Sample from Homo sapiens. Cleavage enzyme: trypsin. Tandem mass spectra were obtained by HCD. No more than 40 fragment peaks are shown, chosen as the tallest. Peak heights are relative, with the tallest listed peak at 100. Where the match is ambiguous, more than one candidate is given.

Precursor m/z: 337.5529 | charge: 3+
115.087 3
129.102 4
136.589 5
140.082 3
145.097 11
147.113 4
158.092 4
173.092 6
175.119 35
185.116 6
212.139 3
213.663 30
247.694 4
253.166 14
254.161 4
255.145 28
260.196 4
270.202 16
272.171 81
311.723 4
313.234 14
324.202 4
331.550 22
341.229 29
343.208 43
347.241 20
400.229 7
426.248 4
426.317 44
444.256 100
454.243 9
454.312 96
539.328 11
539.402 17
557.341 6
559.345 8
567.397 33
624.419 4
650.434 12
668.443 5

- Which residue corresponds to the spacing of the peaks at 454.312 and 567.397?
  Here the gap is 113.085, a match for leucine or isoleucine (L/I) with its residue mass of 113.084.

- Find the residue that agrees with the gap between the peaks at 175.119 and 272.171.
  Peak-to-peak difference 97.052; matches proline (P), residue mass 97.053.

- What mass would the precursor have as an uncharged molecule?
  It is 1009.637 Da, since (m/z − 1.00728) × 3 gives that value.

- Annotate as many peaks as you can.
  175.119 (y1), 272.171 (y2), 136.589 (y2²⁺), 343.208 (y3), 444.256 (y4), 557.341 (y5), 341.229 (b3), 454.312 (b4), 567.397 (b5), 668.443 (b6), 158.092 (y1-NH3), 254.161 (y2-H2O), 255.145 (y2-NH3), 426.248 (y4-H2O), 539.328 (y5-H2O), 253.166 (b2-NH3), 324.202 (b3-NH3), 650.434 (b6-H2O), 313.234 (a3), 426.317 (a4), 539.402 (a5), 331.550 (prec-H2O³⁺), 145.097 (int TA-CO), 173.092 (int TA)

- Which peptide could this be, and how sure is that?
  {"LRALLTAPR": "very high, 99%"}

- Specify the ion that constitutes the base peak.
  m/z 444.256 is due to y4, that is, the last 4 residues (TAPR), charge 1+.

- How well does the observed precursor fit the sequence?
  The deviation from the calculated m/z of 337.5538 is -2.7 ppm.